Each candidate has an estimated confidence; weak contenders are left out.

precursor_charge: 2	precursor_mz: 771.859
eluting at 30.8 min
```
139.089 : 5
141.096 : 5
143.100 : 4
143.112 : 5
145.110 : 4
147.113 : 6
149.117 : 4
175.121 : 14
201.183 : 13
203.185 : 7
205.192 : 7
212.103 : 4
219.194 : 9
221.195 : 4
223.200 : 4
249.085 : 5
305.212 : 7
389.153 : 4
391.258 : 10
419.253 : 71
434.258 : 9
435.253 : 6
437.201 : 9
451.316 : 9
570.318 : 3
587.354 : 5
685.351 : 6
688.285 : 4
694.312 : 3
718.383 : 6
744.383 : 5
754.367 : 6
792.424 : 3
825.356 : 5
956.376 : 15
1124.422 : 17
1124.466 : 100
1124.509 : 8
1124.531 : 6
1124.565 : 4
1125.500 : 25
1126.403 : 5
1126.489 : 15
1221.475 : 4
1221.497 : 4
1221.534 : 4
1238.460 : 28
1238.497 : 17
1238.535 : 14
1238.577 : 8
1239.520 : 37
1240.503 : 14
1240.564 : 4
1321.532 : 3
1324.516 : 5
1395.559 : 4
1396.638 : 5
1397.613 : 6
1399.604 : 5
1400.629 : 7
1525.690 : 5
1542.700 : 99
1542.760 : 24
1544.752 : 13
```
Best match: [iTRAQ8plex]-NPAMMQEMMR 99%
PTMs: an iTRAQ 8-plex tag on the N-terminus
Intensity explained: 32%
Bonds covered: 6 of 9
Neutral mass: 1541.703 Da
Residues whose order the peaks leave open: P2-A3, Q6-E7
Matched peaks:
```
139.089 : 5 = ?
141.096 : 5 = ?
143.100 : 4 = ?
143.112 : 5 = ?
145.110 : 4 = ?
147.113 : 6 = ?
149.117 : 4 = ?
175.121 : 14 = y1
201.183 : 13 = ?
203.185 : 7 = ?
205.192 : 7 = ?
212.103 : 4 = ?
219.194 : 9 = ?
221.195 : 4 = ?
223.200 : 4 = ?
249.085 : 5 = ?
305.212 : 7 = tag ion
389.153 : 4 = ?
391.258 : 10 = a1
419.253 : 71 = b1
434.258 : 9 = ?
435.253 : 6 = ?
437.201 : 9 = y3
451.316 : 9 = ?
570.318 : 3 = b3-NH3
587.354 : 5 = b3
685.351 : 6 = ?
688.285 : 4 = internal-PAMMQE
694.312 : 3 = y5
718.383 : 6 = b4
744.383 : 5 = ?
754.367 : 6 = ?
792.424 : 3 = ?
825.356 : 5 = y6
956.376 : 15 = y7
1124.422 : 17 = ?
1124.466 : 100 = y9
1124.509 : 8 = ?
1124.531 : 6 = ?
1124.565 : 4 = ?
1125.500 : 25 = ?
1126.403 : 5 = ?
1126.489 : 15 = ?
1221.475 : 4 = ?
1221.497 : 4 = ?
1221.534 : 4 = ?
1238.460 : 28 = ?
1238.497 : 17 = ?
1238.535 : 14 = ?
1238.577 : 8 = ?
1239.520 : 37 = ?
1240.503 : 14 = ?
1240.564 : 4 = ?
1321.532 : 3 = ?
1324.516 : 5 = ?
1395.559 : 4 = ?
1396.638 : 5 = ?
1397.613 : 6 = ?
1399.604 : 5 = ?
1400.629 : 7 = ?
1525.690 : 5 = ?
1542.700 : 99 = ?
1542.760 : 24 = ?
1544.752 : 13 = ?
```

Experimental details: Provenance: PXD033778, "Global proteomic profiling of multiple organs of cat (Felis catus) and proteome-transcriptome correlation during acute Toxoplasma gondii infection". The sample comes from Felis catus. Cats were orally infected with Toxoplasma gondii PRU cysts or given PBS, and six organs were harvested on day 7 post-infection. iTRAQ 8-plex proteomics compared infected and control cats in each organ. The sample: time: 7 days post-infection. The digestion used trypsin. The mass spectrometer used for acquisition was TripleTOF 5600.